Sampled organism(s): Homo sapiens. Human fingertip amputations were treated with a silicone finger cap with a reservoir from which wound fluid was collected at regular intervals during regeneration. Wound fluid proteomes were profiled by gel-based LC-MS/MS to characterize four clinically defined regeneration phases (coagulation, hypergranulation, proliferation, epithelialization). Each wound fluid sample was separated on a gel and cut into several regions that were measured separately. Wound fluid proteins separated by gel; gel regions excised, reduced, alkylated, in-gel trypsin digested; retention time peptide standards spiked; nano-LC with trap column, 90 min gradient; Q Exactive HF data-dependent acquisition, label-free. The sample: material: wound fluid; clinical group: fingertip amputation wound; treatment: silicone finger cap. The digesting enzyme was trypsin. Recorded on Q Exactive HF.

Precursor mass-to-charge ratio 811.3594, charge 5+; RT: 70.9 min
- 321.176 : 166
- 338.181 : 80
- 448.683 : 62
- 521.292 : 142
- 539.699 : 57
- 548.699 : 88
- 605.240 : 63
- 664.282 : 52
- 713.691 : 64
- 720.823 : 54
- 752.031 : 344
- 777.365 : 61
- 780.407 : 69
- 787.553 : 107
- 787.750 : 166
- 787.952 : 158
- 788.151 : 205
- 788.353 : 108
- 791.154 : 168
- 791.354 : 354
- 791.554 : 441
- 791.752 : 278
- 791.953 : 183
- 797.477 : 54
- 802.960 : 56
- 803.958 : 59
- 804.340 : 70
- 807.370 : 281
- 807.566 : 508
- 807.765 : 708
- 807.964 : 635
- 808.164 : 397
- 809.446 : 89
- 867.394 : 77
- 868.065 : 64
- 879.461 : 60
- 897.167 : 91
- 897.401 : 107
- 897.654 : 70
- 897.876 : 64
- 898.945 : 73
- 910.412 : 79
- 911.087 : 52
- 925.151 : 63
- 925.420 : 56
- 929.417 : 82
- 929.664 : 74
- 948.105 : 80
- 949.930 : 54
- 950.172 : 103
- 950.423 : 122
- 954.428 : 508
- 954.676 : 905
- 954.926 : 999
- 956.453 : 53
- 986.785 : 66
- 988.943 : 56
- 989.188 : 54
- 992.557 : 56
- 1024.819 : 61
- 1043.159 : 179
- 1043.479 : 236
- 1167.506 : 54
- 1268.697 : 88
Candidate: not identified
Precursor neutral mass: 4051.761 Da